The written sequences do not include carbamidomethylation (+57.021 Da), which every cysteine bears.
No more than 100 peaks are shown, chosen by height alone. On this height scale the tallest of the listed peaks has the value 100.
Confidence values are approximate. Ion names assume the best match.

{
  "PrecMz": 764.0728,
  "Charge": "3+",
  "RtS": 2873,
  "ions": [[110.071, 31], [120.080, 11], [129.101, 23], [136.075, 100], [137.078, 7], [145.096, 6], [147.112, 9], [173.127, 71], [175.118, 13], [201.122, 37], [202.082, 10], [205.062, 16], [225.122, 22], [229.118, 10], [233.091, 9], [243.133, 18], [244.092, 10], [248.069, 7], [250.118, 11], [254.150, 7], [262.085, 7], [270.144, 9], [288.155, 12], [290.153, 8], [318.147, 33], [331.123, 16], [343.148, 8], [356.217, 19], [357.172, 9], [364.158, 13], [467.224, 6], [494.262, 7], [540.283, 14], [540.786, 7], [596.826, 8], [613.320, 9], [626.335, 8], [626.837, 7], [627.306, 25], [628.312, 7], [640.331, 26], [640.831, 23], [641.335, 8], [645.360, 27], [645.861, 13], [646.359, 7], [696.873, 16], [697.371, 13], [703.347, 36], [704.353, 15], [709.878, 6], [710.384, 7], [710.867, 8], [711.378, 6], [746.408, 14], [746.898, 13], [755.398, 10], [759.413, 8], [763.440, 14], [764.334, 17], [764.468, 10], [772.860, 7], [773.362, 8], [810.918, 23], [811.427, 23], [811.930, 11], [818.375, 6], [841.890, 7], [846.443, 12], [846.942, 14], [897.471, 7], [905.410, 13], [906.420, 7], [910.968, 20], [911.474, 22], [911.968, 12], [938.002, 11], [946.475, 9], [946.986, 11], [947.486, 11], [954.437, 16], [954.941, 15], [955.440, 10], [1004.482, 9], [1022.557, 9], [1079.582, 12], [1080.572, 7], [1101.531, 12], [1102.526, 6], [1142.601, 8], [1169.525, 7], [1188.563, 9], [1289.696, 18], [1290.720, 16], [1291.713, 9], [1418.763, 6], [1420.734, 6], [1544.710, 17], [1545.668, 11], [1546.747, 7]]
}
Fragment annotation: 175.12 is y1 +R | 627.31 is y5 | 755.40 is y6 +K | 1022.56 is y9 +PGL | 1079.58 is y10 +G | 540.28 is y10++ | 596.83 is y11++ +L | 1289.70 is y12 +P | 645.36 is y12++ | 1418.76 is y13 +E | 709.88 is y13++ | 759.41 is y14++ +V | 205.06 is b2 +M[+15.9949]G | 318.15 is b3 +L | 254.15 is b3-CH4SO | 290.15 is a3 | 540.79 is y10++ 13C | 628.31 is y5 13C | 645.86 is y12++ 13C | 646.36 is y12++ 13C2 | 710.38 is y13++ 13C
Best match: M[+15.9949]GLVDQLVEPLGPGLKPPEER (confidence 99%)
Molecular formula: C101H168N26O32S
Precursor mass error: -3.2 ppm
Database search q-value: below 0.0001
Protein match: Trifunctional enzyme subunit alpha, mitochondrial (HADHA, P40939)
Residues: 215-235
Observed mass: 2289.197 Da
Stretches of unproven order: M1-G2, V4-L7, P13-L15, P17-E20

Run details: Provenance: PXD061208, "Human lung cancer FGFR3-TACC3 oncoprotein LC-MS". The sample originates from Homo sapiens. RIPA lysis, anti-FLAG M2 bead immunoprecipitation, FASP trypsin digestion; nanoLC (C18, 60 min gradient) on Orbitrap Exploris 480 with FAIMS (-40/-60 V), DDA HCD, label-free. The sample: strain: A549; material: cell lysate immunoprecipitate; extract: anti-FLAG immunoprecipitation. The peptides come from proteins digested with trypsin. Precursors were fragmented using HCD; instrument: Orbitrap Exploris 480.